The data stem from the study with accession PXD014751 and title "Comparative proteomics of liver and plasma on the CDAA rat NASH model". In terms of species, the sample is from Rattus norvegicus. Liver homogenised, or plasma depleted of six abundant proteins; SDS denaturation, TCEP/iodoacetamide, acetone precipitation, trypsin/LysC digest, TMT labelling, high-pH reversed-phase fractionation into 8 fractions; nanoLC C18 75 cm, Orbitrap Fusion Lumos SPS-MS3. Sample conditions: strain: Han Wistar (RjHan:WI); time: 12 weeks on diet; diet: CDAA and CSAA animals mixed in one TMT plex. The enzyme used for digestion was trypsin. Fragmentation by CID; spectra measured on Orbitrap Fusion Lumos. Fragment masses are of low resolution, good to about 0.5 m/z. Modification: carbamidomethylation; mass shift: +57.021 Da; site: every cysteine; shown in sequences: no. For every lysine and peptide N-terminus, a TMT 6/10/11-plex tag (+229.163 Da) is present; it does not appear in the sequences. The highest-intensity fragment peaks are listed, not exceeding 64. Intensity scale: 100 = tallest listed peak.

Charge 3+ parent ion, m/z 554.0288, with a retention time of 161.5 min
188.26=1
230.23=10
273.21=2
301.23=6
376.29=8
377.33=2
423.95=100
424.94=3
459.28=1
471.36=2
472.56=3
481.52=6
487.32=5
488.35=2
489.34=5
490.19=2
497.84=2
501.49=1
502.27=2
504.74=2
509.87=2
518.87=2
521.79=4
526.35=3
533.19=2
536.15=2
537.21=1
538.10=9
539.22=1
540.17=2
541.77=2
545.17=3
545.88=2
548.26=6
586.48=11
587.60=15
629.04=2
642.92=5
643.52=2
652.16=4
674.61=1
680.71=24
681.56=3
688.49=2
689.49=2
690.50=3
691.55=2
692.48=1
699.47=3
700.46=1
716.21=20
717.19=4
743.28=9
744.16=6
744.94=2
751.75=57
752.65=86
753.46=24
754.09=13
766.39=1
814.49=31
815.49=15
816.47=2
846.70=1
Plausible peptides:
  AWVLDKLK (confidence 99%)
Modifications: only the fixed ones; Elemental formula: C71[13C]12H137N14[15N]3O17; Calculated monoisotopic mass: 1659.0692 Da; Backbone bonds with an ion: 7 of 7; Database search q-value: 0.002; Observed mass: 1659.065 Da; Peptide ends: one end was not made by the enzyme
Assignments: 273.21 is a1 | 301.23 is b1 | 376.29 is y1 | 377.33 is y1 isotope | 423.95 is y3++ | 481.52 is y4++ | 487.32 is b2 | 488.35 is b2 isotope | 489.34 is y2 | 490.19 is y2 isotope | 538.10 is y5++ | 586.48 is b6++ or b3 | 587.60 is y6++ | 642.92 is b7++ | 680.71 is y7++ | 699.47 is b4 | 700.46 is b4 isotope | 814.49 is b5 | 815.49 is b5 isotope